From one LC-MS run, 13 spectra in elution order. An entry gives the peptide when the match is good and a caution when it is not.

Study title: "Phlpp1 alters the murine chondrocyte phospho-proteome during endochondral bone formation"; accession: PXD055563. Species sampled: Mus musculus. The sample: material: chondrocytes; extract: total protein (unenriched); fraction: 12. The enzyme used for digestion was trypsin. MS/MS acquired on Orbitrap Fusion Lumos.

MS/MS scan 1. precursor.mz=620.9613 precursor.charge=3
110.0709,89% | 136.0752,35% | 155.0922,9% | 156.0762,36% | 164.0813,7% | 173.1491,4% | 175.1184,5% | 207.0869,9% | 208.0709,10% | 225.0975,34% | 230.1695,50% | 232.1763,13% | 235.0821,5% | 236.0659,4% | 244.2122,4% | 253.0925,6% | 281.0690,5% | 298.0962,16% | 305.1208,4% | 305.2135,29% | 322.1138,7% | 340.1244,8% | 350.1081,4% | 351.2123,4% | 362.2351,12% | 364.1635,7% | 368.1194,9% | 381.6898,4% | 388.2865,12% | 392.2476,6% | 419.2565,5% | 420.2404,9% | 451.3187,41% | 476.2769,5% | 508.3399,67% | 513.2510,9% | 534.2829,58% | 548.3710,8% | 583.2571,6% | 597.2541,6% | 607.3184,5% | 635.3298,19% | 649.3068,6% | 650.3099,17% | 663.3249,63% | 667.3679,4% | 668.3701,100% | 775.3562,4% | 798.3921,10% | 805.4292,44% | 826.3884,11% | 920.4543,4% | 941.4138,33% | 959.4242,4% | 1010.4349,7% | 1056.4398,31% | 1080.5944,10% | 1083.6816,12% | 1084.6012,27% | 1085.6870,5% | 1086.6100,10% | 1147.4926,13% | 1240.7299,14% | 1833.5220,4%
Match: (+304.21)-GGDEYDN(+0.98)HC(+57.02)GK(+304.21)
Match confidence: very strong
Labelled peaks:
451.32	y(1)
508.34	y(2)
668.37	y(3)
805.43	y(4)
920.45	y(5)
362.24	b(1)
419.26	b(2)
534.28	b(3)
663.32	b(4)
826.39	b(5)
941.41	b(6)
1056.44	b(7)
597.25	b(8)^2
635.33	a(4)
798.39	a(5)
225.10	internal N(+0.98)H-CO
253.09	internal N(+0.98)H
298.10	internal HC(+57.02)
368.12	internal DN(+0.98)H
110.07	Imm-H
136.08	Imm-Y
305.21	intact tag

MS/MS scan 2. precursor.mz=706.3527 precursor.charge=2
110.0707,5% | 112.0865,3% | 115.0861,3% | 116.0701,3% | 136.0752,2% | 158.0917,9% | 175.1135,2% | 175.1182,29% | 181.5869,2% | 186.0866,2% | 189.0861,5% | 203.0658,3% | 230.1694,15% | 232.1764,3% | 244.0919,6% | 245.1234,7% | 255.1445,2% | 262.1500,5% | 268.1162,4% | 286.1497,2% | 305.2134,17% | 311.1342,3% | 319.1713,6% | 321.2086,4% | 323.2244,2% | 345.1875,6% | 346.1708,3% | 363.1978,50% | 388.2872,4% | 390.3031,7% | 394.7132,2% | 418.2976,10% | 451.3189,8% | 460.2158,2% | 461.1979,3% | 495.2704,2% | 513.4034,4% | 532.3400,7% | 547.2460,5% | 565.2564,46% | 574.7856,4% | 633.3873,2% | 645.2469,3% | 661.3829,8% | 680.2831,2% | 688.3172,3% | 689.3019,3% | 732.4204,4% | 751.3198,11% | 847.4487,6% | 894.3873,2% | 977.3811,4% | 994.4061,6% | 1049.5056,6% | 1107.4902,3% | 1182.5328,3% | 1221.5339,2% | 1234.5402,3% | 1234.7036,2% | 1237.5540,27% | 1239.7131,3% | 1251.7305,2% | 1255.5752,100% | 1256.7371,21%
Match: (+304.21)-LNEAN(+0.98)SDTSR
Match confidence: very strong
Labelled peaks:
175.12	y(1)
262.15	y(2)
363.20	y(3)
565.26	y(5)
680.28	y(6)
751.32	y(7)
994.41	y(9)
418.30	b(1)
532.34	b(2)
661.38	b(3)
732.42	b(4)
847.45	b(5)
1049.51	b(7)
158.09	y(1)-NH3
245.12	y(2)-NH3
345.19	y(3)-H2O
346.17	y(3)-NH3
460.22	y(4)-H2O
461.20	y(4)-NH3
547.25	y(5)-H2O
977.38	y(9)-NH3
390.30	a(1)
633.39	a(3)
189.09	internal TS
203.07	internal N(+0.98)S
244.09	internal NE
112.09	Imm-R-NH3
305.21	intact tag

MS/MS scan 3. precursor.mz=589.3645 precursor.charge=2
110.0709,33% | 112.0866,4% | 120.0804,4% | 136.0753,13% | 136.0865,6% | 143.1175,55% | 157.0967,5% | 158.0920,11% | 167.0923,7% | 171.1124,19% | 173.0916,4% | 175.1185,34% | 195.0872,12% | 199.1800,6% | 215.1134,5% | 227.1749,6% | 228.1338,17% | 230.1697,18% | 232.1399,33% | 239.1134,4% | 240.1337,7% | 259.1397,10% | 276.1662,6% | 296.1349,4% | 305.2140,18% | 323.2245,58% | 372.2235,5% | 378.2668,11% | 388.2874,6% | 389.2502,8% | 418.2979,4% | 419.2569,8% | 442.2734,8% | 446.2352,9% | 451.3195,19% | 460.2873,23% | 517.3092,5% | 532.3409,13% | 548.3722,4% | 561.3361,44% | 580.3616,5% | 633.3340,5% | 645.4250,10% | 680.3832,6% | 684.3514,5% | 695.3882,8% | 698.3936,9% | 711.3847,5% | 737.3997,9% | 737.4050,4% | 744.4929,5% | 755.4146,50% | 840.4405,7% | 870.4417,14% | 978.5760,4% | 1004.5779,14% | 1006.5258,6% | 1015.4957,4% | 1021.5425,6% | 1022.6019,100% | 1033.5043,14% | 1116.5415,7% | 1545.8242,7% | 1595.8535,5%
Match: (+304.21)-NLLVTTGR
Match confidence: moderate
Labelled peaks:
175.12	y(1)
232.14	y(2)
419.26	b(1)
532.34	b(2)
645.43	b(3)
744.49	b(4)
158.09	y(1)-NH3
215.11	y(2)-NH3
580.36	prec-H2O^2
112.09	Imm-R-NH3
305.21	intact tag

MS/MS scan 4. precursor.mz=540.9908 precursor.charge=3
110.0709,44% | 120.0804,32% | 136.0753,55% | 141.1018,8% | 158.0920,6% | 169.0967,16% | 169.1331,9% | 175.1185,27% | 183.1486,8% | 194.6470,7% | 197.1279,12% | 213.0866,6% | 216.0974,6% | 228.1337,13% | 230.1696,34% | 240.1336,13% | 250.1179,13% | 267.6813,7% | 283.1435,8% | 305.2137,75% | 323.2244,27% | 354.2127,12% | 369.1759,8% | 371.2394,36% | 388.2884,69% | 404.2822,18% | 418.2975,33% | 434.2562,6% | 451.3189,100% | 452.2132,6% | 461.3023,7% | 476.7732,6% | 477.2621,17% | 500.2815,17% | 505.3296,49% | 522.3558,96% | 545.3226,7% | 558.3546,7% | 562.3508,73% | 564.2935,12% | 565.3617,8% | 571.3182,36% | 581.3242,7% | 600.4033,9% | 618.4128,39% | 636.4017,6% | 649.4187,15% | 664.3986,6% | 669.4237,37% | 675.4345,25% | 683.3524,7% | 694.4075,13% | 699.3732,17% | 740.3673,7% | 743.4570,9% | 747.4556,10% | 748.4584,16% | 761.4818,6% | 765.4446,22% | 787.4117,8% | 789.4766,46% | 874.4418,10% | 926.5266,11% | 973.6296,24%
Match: K(+304.21)ELNYFAK(+304.21)
Match confidence: strong
Labelled peaks:
451.32	y(1)
522.36	y(2)
669.42	y(3)
562.35	b(2)
675.43	b(3)
789.48	b(4)
476.77	b(5)^2
505.33	y(2)-NH3
545.32	b(2)-NH3
761.48	a(4)
120.08	Imm-F
136.08	Imm-Y
305.21	intact tag

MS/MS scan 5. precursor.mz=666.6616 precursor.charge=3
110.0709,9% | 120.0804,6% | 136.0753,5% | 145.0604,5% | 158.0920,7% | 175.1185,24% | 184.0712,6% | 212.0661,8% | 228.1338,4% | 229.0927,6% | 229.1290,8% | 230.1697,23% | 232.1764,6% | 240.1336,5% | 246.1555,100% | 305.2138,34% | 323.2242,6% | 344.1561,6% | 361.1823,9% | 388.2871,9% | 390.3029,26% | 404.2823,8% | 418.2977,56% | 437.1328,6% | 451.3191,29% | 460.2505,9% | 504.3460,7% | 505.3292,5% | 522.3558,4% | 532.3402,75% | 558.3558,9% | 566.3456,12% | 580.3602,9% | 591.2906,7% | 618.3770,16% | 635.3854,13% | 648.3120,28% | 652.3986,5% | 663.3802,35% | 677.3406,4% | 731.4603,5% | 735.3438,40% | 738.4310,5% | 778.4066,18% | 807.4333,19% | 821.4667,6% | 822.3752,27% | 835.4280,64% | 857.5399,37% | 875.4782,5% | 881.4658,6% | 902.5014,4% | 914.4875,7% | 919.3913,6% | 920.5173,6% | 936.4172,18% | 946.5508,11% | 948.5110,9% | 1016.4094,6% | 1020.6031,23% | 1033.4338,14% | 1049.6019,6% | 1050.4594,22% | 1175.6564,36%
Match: (+304.21)-INMN(+0.98)GINNSSGMVDAR
Match confidence: very strong
Labelled peaks:
175.12	y(1)
246.16	y(2)
361.18	y(3)
460.25	y(4)
591.29	y(5)
648.31	y(6)
735.34	y(7)
822.38	y(8)
936.42	y(9)
1050.46	y(10)
418.30	b(1)
532.34	b(2)
663.38	b(3)
778.41	b(4)
835.43	b(5)
948.51	b(6)
158.09	y(1)-NH3
229.13	y(2)-NH3
344.16	y(3)-NH3
919.39	y(9)-NH3
1033.43	y(10)-NH3
390.30	a(1)
504.35	a(2)
635.39	a(3)
807.43	a(5)
920.52	a(6)
145.06	internal SG
228.13	internal IN
229.09	internal NN
305.21	intact tag

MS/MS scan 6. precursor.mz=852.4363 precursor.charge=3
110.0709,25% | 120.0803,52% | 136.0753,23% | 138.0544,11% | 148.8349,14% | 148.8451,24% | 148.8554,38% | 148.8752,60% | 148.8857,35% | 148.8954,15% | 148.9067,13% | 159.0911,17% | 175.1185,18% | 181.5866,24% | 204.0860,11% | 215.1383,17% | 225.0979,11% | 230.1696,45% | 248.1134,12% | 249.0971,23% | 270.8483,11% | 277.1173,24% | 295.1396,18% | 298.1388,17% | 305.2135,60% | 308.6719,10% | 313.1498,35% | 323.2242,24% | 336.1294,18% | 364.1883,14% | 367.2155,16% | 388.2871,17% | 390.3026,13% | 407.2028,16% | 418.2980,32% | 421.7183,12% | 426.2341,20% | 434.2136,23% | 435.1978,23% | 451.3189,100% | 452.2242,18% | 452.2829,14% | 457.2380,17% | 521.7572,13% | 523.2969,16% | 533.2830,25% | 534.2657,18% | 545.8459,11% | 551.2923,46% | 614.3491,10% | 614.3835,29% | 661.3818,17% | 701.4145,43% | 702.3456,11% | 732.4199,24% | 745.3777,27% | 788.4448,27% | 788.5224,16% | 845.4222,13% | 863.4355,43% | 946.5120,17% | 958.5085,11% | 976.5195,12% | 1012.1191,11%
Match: QHSVVPSQIFELEDGTSSYK(+304.21)
Match confidence: strong
Labelled peaks:
451.32	y(1)
614.38	y(2)
701.41	y(3)
788.44	y(4)
946.51	y(6)
452.22	b(4)
551.29	b(5)
863.44	b(8)
976.52	b(9)
248.11	b(2)-H2O
249.10	b(2)-NH3
336.13	b(3)-NH3
434.21	b(4)-H2O
435.20	b(4)-NH3
533.28	b(5)-H2O
534.27	b(5)-NH3
845.42	b(8)-H2O
958.51	b(9)-H2O
523.30	a(5)
225.10	internal HS
277.12	internal FE
295.14	internal PSQ-H2O
313.15	internal PSQ
426.23	internal PSQI
702.35	internal PSQIFE
110.07	Imm-H
120.08	Imm-F
136.08	Imm-Y
305.21	intact tag

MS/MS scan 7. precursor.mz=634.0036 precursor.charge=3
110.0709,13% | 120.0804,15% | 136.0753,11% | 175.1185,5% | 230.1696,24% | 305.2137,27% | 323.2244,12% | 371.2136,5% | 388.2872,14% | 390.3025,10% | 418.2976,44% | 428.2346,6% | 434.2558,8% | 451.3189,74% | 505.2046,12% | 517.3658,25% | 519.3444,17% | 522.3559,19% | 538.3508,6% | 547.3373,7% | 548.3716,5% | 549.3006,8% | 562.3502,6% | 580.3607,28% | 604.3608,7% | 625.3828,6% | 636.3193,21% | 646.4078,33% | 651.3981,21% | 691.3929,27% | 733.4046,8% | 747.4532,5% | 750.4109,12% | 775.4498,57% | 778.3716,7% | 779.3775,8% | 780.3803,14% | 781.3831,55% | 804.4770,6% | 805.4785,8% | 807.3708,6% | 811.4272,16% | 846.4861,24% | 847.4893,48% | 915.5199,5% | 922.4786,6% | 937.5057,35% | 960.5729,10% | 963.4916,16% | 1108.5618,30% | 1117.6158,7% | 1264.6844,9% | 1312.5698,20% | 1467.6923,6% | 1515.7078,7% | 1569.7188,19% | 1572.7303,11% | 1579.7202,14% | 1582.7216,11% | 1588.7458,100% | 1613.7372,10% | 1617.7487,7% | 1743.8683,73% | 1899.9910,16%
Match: (+304.21)-ESGIQGSNGADEK(+304.21)
Match confidence: weak
Alternatives: (+304.21)-SEDVLDYGPFK(+304.21) with a sodium ion in place of a proton (+21.982 Da) (unlocalised) (very weak)
Labelled peaks for the leading candidate:
451.32	y(1)
580.36	y(2)
434.26	b(1)
691.39	b(4)
562.35	y(2)-H2O
1899.99	prec
305.21	intact tag

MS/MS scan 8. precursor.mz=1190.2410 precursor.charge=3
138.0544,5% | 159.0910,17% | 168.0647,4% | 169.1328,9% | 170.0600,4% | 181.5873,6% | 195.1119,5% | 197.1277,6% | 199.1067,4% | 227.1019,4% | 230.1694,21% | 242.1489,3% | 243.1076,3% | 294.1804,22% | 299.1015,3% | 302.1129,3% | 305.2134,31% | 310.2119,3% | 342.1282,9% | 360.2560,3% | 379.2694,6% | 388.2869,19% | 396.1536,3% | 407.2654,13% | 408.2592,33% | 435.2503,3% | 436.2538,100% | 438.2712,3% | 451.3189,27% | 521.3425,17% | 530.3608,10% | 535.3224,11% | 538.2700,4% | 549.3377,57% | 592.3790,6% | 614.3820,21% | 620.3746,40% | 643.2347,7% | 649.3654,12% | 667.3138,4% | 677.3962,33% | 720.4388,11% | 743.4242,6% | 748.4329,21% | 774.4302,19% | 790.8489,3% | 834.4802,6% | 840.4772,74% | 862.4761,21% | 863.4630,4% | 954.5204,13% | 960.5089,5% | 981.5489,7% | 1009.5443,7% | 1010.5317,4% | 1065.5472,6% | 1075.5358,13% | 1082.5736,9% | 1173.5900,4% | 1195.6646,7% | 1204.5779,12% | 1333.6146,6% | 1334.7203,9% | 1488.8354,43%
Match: K(+304.21)PEDWDEEMDGEWEPPVIQNPEYK(+304.21)
Match confidence: strong
Labelled peaks:
451.32	y(1)
614.38	y(2)
743.42	y(3)
840.48	y(4)
954.52	y(5)
1082.57	y(6)
1195.66	y(7)
1488.84	y(10)
530.36	b(2)
774.43	b(4)
960.51	b(5)
1075.54	b(6)
538.27	b(6)^2
1204.58	b(7)
1333.61	b(8)
667.31	b(8)^2
1065.55	y(6)-NH3
294.18	internal PPV
310.21	internal PVI
342.13	internal PED
407.27	internal PPVI
438.27	internal PVIQ
535.32	internal PPVIQ
643.23	internal PEDWD
649.37	internal PPVIQN
159.09	Imm-W
305.21	intact tag

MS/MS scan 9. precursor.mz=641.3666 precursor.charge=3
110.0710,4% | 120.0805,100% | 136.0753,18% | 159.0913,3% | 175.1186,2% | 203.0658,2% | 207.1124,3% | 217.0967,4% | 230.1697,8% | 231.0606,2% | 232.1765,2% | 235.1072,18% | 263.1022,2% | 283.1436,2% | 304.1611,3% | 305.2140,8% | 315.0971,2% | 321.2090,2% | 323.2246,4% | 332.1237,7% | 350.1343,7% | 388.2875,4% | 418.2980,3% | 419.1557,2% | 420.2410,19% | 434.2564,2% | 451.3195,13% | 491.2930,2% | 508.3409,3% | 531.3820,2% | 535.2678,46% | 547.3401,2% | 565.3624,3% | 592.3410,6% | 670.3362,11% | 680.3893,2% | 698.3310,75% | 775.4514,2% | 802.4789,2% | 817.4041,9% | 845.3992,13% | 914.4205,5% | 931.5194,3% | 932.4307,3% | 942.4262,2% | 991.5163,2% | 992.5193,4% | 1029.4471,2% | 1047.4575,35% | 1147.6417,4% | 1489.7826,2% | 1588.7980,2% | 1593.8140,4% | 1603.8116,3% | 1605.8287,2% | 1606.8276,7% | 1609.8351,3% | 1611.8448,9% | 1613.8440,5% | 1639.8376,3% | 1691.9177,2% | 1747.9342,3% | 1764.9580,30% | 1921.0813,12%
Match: no confident match

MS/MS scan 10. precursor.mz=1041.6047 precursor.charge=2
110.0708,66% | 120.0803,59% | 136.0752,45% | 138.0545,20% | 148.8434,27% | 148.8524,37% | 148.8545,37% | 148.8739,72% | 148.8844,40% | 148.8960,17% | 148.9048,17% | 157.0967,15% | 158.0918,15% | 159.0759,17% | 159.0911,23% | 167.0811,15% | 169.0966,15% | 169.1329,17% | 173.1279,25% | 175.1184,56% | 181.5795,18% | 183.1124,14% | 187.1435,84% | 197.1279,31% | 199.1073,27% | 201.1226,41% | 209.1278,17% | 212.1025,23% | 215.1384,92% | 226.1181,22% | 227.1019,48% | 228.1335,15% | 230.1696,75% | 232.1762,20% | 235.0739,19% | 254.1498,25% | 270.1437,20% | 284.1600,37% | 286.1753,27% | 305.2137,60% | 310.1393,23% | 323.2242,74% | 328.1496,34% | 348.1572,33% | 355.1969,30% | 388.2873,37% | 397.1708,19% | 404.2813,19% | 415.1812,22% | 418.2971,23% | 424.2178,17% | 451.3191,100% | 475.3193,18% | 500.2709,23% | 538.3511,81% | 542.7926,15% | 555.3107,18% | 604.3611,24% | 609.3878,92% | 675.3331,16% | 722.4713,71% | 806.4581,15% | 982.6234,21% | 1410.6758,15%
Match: TLASLSPETSLFIIASK(+304.21)
Match confidence: strong
Labelled peaks:
451.32	y(1)
538.35	y(2)
609.39	y(3)
722.47	y(4)
982.62	y(6)
215.14	b(2)
286.18	b(3)
197.13	b(2)-H2O
355.20	b(4)-H2O
555.31	b(6)-H2O
187.14	a(2)
310.14	internal PET-H2O
328.15	internal PET
415.18	internal SPET
675.33	internal PETSLF
120.08	Imm-F
305.21	intact tag

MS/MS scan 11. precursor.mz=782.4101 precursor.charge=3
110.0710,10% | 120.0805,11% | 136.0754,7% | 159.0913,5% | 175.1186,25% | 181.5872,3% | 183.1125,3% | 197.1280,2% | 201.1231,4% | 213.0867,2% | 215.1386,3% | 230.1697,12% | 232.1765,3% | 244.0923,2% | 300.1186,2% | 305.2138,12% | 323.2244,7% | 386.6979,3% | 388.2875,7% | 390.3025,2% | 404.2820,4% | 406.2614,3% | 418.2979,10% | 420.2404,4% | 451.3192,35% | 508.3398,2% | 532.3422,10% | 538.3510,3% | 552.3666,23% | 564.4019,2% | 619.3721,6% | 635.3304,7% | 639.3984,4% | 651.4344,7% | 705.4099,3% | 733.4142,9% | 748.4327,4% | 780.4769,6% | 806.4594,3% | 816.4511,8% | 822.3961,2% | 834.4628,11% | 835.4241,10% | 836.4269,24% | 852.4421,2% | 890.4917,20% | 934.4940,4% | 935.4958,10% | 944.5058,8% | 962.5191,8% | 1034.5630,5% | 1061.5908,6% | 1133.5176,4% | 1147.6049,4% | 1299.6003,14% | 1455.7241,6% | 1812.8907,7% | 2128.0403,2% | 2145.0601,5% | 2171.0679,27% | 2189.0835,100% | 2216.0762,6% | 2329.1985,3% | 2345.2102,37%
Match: (+304.21)-VETATVENIGDLLSSSIDR and a sodium ion in place of a proton (+21.982 Da), position not fixed by the fragments
Match confidence: weak
Labelled peaks:
175.12	y(1)
890.49	y(8)
1812.89	y(17)
404.28	b(1)
705.41	b(4)
806.46	b(5)
1034.56	b(7)
1455.72	b(11)
2345.21	prec
305.21	intact tag

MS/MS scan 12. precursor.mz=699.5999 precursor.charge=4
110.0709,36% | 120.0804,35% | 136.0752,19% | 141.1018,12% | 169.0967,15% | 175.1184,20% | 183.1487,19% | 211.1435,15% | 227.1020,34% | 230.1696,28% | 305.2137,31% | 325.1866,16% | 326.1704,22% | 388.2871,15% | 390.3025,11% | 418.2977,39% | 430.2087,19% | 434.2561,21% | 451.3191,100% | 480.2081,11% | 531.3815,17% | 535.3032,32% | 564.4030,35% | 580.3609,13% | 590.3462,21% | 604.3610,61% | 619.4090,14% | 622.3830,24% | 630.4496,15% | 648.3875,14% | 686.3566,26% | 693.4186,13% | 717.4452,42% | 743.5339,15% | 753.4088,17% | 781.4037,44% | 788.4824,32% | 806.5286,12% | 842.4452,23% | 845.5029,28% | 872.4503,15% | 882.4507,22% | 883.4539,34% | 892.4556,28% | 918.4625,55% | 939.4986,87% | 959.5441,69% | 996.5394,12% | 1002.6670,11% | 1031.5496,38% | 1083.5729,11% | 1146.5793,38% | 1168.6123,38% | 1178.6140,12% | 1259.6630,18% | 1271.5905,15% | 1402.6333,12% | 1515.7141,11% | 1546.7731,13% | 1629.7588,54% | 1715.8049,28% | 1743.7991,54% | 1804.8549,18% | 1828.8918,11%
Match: (+304.21)-ETIEDVEEMLNNLPGVTSVHSR and a sodium ion in place of a proton (+21.982 Da), position not fixed by the fragments
Match confidence: strong
Labelled peaks:
175.12	y(1)
686.36	y(6)
842.45	y(8)
939.50	y(9)
1804.85	y(16)
434.26	b(1)
535.30	b(2)
648.39	b(3)
892.46	b(5)
1271.59	b(8)
1402.63	b(9)
1515.71	b(10)
1629.76	b(11)
1743.80	b(12)
1715.80	a(12)
325.19	internal NLP
110.07	Imm-H
305.21	intact tag

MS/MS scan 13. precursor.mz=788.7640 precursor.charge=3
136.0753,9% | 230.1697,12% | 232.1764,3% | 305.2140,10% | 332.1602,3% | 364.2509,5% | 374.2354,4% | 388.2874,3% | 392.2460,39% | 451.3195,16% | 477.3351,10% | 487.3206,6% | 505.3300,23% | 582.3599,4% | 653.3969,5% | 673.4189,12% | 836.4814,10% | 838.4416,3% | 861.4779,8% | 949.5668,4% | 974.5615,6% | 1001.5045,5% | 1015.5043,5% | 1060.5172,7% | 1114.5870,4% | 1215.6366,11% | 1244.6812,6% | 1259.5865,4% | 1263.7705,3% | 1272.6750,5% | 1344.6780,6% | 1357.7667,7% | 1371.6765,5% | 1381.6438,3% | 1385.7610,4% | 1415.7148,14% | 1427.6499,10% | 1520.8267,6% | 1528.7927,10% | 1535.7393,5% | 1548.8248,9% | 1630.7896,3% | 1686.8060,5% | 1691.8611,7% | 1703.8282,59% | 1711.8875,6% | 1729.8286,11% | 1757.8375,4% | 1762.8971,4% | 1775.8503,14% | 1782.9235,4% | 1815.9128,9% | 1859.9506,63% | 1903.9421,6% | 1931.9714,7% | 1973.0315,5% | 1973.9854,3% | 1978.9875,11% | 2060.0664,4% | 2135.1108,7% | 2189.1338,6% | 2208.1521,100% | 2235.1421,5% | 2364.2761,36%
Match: (+304.21)-SIPAYLAETLYYAMK(+304.21) with a sodium ion in place of a proton (+21.982 Da); the site is not settled
Match confidence: strong
Labelled peaks:
451.32	y(1)
582.36	y(2)
653.40	y(3)
1344.68	y(8)
1415.71	y(9)
1528.79	y(10)
1691.86	y(11)
1762.90	y(12)
1859.95	y(13)
1973.03	y(14)
392.25	b(1)
505.33	b(2)
673.42	b(4)
836.48	b(5)
949.57	b(6)
1272.68	b(9)
1385.76	b(10)
1548.82	b(11)
1711.89	b(12)
1782.92	b(13)
487.32	b(2)-H2O
364.25	a(1)
477.34	a(2)
1244.68	a(9)
1357.77	a(10)
1520.83	a(11)
2364.28	prec
332.16	internal PAY
136.08	Imm-Y
305.21	intact tag